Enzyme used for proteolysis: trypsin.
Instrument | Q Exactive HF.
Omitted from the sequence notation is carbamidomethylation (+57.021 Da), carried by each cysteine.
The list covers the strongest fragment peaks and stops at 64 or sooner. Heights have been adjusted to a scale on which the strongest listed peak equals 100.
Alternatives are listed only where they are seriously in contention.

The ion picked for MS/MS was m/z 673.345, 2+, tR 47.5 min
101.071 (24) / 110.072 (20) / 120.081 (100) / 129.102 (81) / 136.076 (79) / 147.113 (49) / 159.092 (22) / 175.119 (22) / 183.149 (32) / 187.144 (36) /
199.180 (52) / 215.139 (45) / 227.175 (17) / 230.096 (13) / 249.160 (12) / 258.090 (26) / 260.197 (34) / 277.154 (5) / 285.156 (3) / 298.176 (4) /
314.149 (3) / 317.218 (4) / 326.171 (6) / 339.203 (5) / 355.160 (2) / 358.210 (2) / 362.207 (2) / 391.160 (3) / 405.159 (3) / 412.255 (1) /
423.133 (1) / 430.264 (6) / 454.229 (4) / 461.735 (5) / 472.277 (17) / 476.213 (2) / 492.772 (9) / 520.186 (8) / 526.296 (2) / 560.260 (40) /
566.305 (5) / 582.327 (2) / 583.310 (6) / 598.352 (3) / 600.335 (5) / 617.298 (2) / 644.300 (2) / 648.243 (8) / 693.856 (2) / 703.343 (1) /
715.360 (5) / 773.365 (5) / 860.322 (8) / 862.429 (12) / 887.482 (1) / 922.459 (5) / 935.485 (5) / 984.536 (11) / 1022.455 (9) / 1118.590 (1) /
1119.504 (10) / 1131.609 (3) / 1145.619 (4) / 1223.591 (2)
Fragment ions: 147.11 is y(1) +K; 260.20 is y(2) +L; 472.28 is y(4) +PD; 600.34 is y(5) +Q; 715.36 is y(6) +D; 862.43 is y(7) +F; 1022.46 is y(8) +C; 1119.50 is y(9) +P; 560.26 is y(9)++; 227.18 is b(2) +II; 129.10 is y(1)-H2O; 582.33 is y(5)-H2O; 583.31 is y(5)-NH3; 199.18 is a(2); 326.17 is int PDL; 391.16 is int FDQ; 405.16 is int PCF; 423.13 is int CFD; 454.23 is int QPDL; 520.19 is int PCFD; 648.24 is int PCFDQ; 101.07 is Q immonium; 120.08 is F immonium
Putative peptide: IIPCFDQPDLK
ID confidence: 99%
Explained intensity: 54%
Cleavages seen: 8 of 10
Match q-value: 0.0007
Observed mass: 1344.675 Da
Order not fixed by the main ion series: P8-D9